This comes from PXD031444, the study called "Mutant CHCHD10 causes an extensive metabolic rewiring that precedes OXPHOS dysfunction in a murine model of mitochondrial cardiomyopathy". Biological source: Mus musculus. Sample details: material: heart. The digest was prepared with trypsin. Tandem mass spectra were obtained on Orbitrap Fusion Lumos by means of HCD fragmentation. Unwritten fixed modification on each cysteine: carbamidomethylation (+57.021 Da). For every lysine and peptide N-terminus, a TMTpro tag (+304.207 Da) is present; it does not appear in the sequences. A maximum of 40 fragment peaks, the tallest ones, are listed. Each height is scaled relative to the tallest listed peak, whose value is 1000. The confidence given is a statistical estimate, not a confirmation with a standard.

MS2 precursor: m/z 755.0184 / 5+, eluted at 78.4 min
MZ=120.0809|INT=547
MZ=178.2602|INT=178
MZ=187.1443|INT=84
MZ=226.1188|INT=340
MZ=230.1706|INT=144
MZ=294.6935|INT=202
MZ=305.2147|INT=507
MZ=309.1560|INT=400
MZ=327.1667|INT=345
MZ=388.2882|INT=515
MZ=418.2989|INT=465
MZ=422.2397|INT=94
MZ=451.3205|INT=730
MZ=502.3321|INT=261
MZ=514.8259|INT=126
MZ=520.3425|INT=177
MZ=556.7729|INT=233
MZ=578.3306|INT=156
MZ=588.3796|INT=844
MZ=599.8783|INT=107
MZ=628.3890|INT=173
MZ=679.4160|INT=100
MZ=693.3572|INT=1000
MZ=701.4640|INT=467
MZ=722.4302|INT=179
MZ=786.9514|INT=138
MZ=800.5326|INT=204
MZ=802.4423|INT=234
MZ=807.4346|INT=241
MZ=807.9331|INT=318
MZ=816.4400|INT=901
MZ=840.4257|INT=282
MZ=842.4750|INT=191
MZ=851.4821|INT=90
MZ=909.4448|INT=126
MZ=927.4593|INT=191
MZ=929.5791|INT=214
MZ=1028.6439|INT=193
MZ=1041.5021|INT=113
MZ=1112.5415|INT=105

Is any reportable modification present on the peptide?
No, none to report.

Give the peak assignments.
immonium F (120.08), internal PQ (226.12), y2²⁺ (294.69), intact tag (305.21), internal PQT-H2O (309.16), internal PQT (327.17), b1 (418.30), y1 (451.32), internal SK-H2O (502.33), y6²⁺ (514.83), internal SK (520.34), b2 (578.33), y2 (588.38), y8²⁺ (599.88), y9²⁺ (628.39), b3 (693.36), y3 (701.46), y11²⁺ (722.43), y12²⁺ (786.95), y4 (800.53), b9-H2O²⁺ (807.43), b9-NH3²⁺ (807.93), b9²⁺ (816.44), b4 (840.43), b5-H2O (909.44), b5 (927.46), y5 (929.58), y6 (1028.64), b6 (1041.50), b7 (1112.54)

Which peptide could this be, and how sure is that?
ICDFSNASKPQTIQESTGGIVEVLHK (firm, 99%)

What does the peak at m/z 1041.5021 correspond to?
m/z 1041.5021 is identified as b6, representing the first 6 residues (ICDFSN), charge 1+.